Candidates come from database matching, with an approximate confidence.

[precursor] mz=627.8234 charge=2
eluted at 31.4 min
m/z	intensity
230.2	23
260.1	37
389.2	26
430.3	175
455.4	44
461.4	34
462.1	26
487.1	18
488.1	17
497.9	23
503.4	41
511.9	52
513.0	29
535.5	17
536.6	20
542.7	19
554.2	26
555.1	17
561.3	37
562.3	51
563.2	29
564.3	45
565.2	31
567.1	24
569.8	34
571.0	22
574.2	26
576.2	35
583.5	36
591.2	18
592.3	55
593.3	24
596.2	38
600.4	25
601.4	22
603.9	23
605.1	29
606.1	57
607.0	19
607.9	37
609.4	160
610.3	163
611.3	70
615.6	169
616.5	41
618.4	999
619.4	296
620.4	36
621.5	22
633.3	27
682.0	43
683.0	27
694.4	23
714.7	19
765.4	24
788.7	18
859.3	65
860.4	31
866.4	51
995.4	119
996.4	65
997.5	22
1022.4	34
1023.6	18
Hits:
1. MKETAETFLGK (secure, 99%)
Modifications: none | Formula: C55H91N13O18S | Monoisotopic mass: 1253.6326 Da | Intensity explained: 35% | Bond coverage: 4 of 10 | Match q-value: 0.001 | Observed mass: 1253.632 Da
Peak assignments: 260.1 -> b2, 389.2 -> b3, 561.3 -> b5, 618.4 -> precursor-H2O^2+, 694.4 -> y6, 765.4 -> y7, 866.4 -> y8, 995.4 -> y9, 996.4 -> y9 isotope

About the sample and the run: Digestion of the proteins employed trypsin. Which fragmentation method? CID. Fragment masses are of low resolution, good to about 0.5 m/z.